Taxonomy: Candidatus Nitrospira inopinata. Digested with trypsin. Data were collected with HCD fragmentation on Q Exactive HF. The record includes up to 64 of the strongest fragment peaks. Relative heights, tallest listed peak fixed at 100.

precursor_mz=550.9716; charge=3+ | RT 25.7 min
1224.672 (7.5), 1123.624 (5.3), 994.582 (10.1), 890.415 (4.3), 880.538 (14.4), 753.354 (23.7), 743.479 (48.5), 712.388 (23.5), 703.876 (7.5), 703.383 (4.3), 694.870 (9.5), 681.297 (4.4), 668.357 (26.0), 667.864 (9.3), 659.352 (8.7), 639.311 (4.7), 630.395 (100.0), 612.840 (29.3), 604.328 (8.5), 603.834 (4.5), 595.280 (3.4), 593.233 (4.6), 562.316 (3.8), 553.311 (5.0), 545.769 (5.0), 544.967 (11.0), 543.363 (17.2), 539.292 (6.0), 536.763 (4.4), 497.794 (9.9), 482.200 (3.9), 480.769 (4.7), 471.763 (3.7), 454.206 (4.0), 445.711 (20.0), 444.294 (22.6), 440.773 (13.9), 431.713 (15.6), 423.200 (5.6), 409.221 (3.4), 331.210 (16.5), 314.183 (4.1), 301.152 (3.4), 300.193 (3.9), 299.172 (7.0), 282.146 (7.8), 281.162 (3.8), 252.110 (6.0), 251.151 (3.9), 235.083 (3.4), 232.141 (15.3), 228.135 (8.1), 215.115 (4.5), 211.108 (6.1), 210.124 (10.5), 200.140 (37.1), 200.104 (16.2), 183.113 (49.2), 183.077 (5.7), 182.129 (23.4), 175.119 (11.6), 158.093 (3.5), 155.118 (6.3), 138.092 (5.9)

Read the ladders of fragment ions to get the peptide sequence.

Precursor (3+) at m/z 550.9716: neutral mass 1649.893 Da.

From the C-terminus, the y series, with water plus one proton (19.018) as its origin:
y1 175.119: +156.101 = R
y2 232.141: +57.022 = G
y3 331.210: +99.069 = V
y4 444.294: +113.084 = L/I
y5 543.363: +99.069 = V
y6 630.395: +87.032 = S
y7 743.479: +113.084 = L/I
y8 880.538: +137.059 = H
y9 994.582: +114.044 = N
y10 1123.624: +129.042 = E
y11 1224.672: +101.048 = T
Whole peptide (MH+) minus the last y ion: 426.23 = a gap, left open

b ions: N-terminus first, starting mass one proton (1.007):
b2 228.135: +227.128 = possibly A + R, or L/I + N, or Q + V (order not shown)
b3 299.172: +71.037 = A

b 299.172 plus y 1224.672 differs from the neutral mass plus two protons by 128.06 = Q

Partial sequence: <227.128>AQTENHLSVLVGR. L = Leu or Ile.

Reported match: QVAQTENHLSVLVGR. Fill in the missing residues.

Gap 227.128 -> QV (227.127)
Its calculated mass is 1649.885 Da, and the precursor gives 1649.893.

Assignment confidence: confident, 99%
Explained peaks: 158.093 (y1-NH3), 175.119 (y1), 200.104 (internal AQ), 200.140 (a2), 210.124 (b2-H2O), 211.108 (b2-NH3), 215.115 (y2-NH3), 228.135 (b2), 232.141 (y2), 251.151 (internal HL), 252.110 (internal NH), 281.162 (b3-H2O), 282.146 (b3-NH3), 299.172 (b3), 300.193 (internal LSV), 301.152 (internal AQT), 314.183 (y3-NH3), 331.210 (y3), 409.221 (b4-H2O), 440.773 (y8 2+), 444.294 (y4), 445.711 (b8-H2O 2+), 482.200 (internal TENH), 497.794 (y9 2+), 543.363 (y5), 544.967 (prec-H2O 3+), 545.769 (b10-H2O 2+), 553.311 (y10-H2O 2+), 562.316 (y10 2+), 603.834 (y11-H2O 2+), 604.328 (y11-NH3 2+), 612.840 (y11 2+), 630.395 (y6), 639.311 (b6-H2O), 667.864 (y12-H2O 2+), 668.357 (y12-NH3 2+), 703.383 (y13-H2O 2+), 703.876 (y13-NH3 2+), 712.388 (y13 2+), 743.479 (y7), 753.354 (b7-H2O), 880.538 (y8), 890.415 (b8-H2O), 994.582 (y9), 1123.624 (y10), 1224.672 (y11)